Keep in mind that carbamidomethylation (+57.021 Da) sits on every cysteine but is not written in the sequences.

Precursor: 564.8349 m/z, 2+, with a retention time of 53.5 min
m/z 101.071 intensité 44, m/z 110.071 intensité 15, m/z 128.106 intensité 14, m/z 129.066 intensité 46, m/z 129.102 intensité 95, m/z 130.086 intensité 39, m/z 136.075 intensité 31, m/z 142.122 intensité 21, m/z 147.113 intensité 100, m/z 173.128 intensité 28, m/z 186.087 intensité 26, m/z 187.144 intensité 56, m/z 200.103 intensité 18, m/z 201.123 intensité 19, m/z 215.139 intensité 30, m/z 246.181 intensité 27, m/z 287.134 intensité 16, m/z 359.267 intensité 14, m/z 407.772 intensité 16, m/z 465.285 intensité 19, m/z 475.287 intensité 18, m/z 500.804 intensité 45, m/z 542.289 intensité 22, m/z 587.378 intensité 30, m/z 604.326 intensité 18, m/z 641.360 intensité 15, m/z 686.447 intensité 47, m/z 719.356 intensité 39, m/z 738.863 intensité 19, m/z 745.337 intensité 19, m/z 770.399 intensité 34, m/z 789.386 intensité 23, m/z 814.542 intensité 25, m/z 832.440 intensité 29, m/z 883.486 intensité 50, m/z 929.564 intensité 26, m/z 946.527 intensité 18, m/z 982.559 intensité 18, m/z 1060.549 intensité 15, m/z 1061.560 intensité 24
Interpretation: GAADKVVELVK (confident)
Modified residues: none; Elemental formula: C50H89N13O16; Monoisotopic mass: 1127.6550 Da; Explained intensity: 60%; Bond coverage: 9 of 10; Measured neutral mass: 1127.655 Da; Stretches of unproven order: G1-A2
Peak labels:
mz,ion
147.113,y1
246.181,y2
359.267,y3
587.378,y5
686.447,y6
814.542,y7
407.772,y7(2+)
929.564,y8
465.285,y8(2+)
500.804,y9(2+)
129.066,b2
200.103,b3
542.289,b6
641.360,b7
770.399,b8
883.486,b9
982.559,b10
129.102,y1-H2O
130.086,y1-NH3
101.071,a2
Likely co-fragmented peptide: ITGQTEDLLDEAKEK (3+, m/z 563.95): b2 215.139, y4 475.287, y5 604.326, y6 719.356, b7 745.337, y7 832.440, y9 1060.549

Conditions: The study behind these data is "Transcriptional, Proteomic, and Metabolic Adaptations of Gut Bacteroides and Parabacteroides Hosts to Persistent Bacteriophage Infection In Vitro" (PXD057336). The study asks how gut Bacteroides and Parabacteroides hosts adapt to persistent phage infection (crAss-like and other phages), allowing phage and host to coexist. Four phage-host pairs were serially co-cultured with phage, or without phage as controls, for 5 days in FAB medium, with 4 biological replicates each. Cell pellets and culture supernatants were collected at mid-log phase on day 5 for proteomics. The protein sample was treated with trypsin for digestion. The spectra come from Orbitrap Exploris 480, and fragmentation was by HCD.